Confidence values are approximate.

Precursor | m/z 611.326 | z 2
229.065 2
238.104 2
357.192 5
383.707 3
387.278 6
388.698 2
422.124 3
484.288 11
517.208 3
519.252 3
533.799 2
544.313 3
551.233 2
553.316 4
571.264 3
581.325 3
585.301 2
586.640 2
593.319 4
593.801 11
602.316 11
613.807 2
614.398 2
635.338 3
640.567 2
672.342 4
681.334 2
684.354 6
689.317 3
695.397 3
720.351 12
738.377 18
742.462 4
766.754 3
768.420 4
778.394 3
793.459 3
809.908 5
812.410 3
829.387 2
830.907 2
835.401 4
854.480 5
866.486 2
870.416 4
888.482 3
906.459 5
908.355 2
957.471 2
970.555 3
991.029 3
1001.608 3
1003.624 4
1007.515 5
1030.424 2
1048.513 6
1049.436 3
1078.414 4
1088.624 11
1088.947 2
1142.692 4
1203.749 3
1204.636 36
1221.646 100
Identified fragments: no ion series assigned
Call: no reliable match

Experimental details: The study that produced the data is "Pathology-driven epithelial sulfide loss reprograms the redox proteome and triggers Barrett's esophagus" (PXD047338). The origin of the sample is Homo sapiens. The sample was digested using trypsin. Spectrometer: timsTOF Pro 2.